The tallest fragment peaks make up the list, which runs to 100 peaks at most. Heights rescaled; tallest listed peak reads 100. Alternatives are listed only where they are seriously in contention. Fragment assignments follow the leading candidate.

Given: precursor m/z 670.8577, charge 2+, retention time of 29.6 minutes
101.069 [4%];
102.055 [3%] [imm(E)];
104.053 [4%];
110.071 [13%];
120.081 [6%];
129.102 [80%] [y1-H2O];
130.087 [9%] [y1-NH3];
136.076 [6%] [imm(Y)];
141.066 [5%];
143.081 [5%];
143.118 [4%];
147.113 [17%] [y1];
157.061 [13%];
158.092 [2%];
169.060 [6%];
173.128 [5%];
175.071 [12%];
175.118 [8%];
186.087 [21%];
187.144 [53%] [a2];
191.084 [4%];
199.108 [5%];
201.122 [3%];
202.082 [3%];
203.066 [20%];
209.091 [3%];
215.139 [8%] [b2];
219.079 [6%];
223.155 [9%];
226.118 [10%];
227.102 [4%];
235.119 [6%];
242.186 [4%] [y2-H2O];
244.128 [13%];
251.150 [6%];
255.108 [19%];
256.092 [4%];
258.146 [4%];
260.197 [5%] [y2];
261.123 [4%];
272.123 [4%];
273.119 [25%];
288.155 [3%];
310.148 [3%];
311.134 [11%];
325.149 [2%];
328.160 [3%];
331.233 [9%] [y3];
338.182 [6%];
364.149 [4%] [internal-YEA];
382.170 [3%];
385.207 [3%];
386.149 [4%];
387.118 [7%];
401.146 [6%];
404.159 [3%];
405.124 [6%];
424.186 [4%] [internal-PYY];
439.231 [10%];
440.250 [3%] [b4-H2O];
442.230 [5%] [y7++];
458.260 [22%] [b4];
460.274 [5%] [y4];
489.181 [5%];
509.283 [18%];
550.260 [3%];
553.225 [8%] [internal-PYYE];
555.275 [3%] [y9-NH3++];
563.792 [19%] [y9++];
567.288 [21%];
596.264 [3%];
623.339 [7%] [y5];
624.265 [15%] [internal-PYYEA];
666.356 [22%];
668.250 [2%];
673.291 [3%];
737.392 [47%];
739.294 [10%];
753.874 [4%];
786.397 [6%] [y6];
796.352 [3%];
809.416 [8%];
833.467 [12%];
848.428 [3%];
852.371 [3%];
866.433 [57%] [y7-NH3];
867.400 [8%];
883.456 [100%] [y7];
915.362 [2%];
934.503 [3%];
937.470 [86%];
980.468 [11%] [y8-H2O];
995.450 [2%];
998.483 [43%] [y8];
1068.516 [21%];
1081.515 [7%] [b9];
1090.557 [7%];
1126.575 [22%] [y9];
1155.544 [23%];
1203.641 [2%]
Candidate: TLKDPYYEAIK
Est. probability: 99%
Modified residues: none
Elemental formula: C63H97N13O19
Calculated monoisotopic mass: 1339.7024 Da
Error: -1.1 ppm
Intensity explained: 45%
Bond coverage: 9 of 10
Source protein: Uncharacterized protein (SMACR_03655, A0A8S8ZZW3)
Residues: 41-51
Observed mass: 1339.701 Da
Probably mixed in: ANSMAEAVQTYR, 2+, precursor 670.82. Ions: y1 175.118, b2 186.087, b3 273.119, y2 338.182, b4 404.159, y3 439.231, y4 567.288, y5 666.356, y6 737.392, y8 937.470, y9 1068.516, y10 1155.544

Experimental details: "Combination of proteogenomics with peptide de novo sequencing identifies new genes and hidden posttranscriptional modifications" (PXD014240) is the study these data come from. The sample comes from Sordaria macrospora. Sample conditions: strain: R19027 (wild type); genotype: wild type; genome: PRJNA391581; material: mycelium; time: 7 days; medium: BMM liquid medium; method: trypsin digestion, pH 8. Proteolytic enzyme: trypsin.